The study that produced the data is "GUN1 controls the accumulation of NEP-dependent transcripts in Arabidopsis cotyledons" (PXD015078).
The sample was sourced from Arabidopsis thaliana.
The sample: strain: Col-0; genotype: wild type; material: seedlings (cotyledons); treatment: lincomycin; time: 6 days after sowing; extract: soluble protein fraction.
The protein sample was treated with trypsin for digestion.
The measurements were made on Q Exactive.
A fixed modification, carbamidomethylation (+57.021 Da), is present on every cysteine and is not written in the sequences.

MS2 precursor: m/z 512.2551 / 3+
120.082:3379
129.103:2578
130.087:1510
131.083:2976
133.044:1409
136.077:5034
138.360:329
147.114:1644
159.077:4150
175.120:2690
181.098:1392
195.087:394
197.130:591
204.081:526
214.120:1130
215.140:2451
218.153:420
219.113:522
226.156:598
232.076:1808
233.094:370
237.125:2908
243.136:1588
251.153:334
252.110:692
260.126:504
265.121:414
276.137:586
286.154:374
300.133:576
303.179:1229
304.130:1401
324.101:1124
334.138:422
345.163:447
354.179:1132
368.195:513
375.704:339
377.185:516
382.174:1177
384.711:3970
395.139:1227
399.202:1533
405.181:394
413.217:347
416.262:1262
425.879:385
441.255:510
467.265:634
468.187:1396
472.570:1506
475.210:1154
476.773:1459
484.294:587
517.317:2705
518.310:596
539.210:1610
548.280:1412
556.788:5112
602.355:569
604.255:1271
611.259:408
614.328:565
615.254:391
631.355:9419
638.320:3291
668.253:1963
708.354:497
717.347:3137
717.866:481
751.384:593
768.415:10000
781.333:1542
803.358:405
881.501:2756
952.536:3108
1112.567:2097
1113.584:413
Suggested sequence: TGTYCAIHNTIQR
Chance of being right: 0.99
Calculated monoisotopic mass: 1533.7358 Da
Matched intensity: 66%
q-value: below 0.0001
Order taken from the database: T1-G2
Peak annotations:
- a2+, 131.083
- C(cam) immonium, 133.044
- Y immonium, 136.077
- b2+, 159.077
- y1+, 175.120
- TI-H2O internal, 197.130
- CA-CO internal, 204.081
- TI internal, 215.140
- CA internal, 232.076
- TY-CO internal, 237.125
- IH internal, 251.153
- HN internal, 252.110
- b3+, 260.126
- TY internal, 265.121
- y2-NH3+, 286.154
- y2+, 303.179
- YC internal, 324.101
- CAI internal, 345.163
- y6-H2O++, 375.704
- y6++, 384.711
- YCA internal, 395.139
- b4-H2O+, 405.181
- y3+, 416.262
- y10+++, 425.879
- y7++, 441.255
- y8++, 476.773
- y4+, 517.317
- y9-NH3++, 548.280
- y9++, 556.788
- y5-NH3+, 614.328
- y5+, 631.355
- y10++, 638.320
- y12-H2O++, 708.354
- y6-NH3+, 751.384
- y6+, 768.415
- y7+, 881.501
- y8+, 952.536
- y9+, 1112.567